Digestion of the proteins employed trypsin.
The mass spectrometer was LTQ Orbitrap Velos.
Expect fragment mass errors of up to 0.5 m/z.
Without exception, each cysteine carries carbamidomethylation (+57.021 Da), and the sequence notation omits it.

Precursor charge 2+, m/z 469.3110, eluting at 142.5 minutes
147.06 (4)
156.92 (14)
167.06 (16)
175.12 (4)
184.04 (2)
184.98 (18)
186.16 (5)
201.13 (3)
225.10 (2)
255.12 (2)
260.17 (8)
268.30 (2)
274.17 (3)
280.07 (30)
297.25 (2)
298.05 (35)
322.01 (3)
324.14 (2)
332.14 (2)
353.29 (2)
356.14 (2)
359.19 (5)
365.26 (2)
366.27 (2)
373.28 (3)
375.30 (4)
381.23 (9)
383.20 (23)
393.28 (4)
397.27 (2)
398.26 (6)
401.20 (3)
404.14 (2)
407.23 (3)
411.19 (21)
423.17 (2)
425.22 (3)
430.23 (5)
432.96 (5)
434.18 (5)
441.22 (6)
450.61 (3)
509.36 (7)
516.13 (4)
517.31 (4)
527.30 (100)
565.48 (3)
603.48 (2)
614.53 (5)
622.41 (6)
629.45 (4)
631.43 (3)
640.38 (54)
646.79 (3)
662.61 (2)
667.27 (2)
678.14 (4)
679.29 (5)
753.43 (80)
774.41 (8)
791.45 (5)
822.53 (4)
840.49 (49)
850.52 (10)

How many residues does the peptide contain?
Residue count: 9.

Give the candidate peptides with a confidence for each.
PSLLPGILK (prob. 99%)

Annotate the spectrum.
527.30,y5
753.43,y7
640.38,y6
840.49,y8
298.05,b3
280.07,b3-H2O
383.20,a4
411.19,b4
184.98,b2
167.06,b2-H2O
156.92,a2
774.41,b8-NH3
260.17,y2
622.41,y6-H2O
791.45,b8
430.23,y4
822.53,y8-H2O
393.28,b4-H2O
147.06,y1
373.28,y3

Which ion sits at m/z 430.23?
m/z 430.23 is assigned as y4, that is, the last 4 residues (GILK), charge 1+.

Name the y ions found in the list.
y1, y2, y3, y4, y5, y6, y7 and y8.

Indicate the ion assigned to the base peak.
m/z 527.30 is due to y5, that is, the last 5 residues (PGILK), charge 1+.

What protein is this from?
phenylalanine--tRNA ligase (CGC21_19090, A0A504Y0P6), residues 682 to 690 (shared; other genes: 3).